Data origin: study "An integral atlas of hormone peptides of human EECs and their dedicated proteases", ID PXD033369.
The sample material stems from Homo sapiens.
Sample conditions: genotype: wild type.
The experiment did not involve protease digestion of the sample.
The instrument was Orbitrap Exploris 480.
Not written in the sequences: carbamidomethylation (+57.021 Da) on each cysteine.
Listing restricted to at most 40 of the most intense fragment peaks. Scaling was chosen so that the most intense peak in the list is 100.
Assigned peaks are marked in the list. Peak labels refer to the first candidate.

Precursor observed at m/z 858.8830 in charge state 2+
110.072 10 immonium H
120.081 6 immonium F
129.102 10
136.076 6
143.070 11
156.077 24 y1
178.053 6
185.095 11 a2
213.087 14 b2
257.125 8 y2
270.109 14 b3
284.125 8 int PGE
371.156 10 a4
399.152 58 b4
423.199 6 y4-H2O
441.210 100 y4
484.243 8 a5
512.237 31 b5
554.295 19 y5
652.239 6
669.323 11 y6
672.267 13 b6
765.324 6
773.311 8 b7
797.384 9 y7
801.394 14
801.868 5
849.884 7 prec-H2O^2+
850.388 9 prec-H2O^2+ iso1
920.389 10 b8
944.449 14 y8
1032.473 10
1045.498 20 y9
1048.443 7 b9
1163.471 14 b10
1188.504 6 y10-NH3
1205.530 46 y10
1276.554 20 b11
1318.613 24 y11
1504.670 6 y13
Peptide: DPGEICTFQDIPSTH 98%
Mods: only the fixed ones
Monoisotopic mass: 1715.7461 Da
Precursor error: +3.1 ppm
Bonds covered: 12 of 14
Protein: Mucin-6 (MUC6, Q6W4X9)
Protein's organism: Homo sapiens
Precursor neutral mass: 1715.751 Da
Order not shown by the fragments: D1-P2, P12-S13